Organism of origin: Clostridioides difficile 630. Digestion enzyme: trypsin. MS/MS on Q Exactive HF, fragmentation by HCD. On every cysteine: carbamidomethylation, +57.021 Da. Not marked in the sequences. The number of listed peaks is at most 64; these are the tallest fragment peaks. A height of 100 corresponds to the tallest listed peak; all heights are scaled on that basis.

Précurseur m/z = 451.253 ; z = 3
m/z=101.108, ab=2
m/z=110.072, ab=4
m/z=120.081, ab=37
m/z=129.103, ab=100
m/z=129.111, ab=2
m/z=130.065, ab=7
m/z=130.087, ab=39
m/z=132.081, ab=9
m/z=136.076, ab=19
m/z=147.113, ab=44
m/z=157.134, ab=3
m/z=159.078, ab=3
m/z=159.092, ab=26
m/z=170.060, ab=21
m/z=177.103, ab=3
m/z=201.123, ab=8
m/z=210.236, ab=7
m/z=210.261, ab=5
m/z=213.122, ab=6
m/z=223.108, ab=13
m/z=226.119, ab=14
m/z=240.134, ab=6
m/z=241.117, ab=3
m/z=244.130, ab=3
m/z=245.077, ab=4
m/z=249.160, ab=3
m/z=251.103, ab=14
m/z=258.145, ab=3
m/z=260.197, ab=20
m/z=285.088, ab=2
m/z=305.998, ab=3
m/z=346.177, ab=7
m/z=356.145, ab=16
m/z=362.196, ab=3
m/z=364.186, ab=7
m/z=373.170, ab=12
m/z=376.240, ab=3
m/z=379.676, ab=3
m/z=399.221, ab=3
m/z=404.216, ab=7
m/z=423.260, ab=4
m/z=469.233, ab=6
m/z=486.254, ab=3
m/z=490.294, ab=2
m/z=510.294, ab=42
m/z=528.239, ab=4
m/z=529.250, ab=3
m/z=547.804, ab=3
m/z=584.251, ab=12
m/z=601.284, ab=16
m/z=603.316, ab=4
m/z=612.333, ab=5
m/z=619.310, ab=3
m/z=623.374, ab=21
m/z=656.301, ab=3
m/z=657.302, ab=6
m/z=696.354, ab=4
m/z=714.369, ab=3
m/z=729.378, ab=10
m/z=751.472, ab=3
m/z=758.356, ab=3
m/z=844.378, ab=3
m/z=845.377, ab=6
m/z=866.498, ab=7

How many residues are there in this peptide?
11 residues long.

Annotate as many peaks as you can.
mz,ion
147.113,y(1)
260.197,y(2)
423.260,y(3)
510.294,y(4)
623.374,y(5)
751.472,y(6)
376.240,y(6)^2+
866.498,y(7)
490.294,y(8)^2+
547.804,y(9)^2+
612.333,y(10)^2+
258.145,b(2)
373.170,b(3)
486.254,b(4)
601.284,b(5)
729.378,b(6)
129.103,y(1)-H2O
130.087,y(1)-NH3
240.134,b(2)-H2O
241.117,b(2)-NH3
356.145,b(3)-NH3
469.233,b(4)-NH3
584.251,b(5)-NH3
101.108,a(1)
201.123,int(IS)
223.108,int(SY-CO)
244.130,int(DK)
245.077,int(ED)
251.103,int(SY)
346.177,int(ISY-H2O)
364.186,int(ISY)
136.076,immonium Y

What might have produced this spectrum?
KEDIDKISYIK
Reliability: 0.99

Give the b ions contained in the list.
b2, b3, b4, b5 and b6.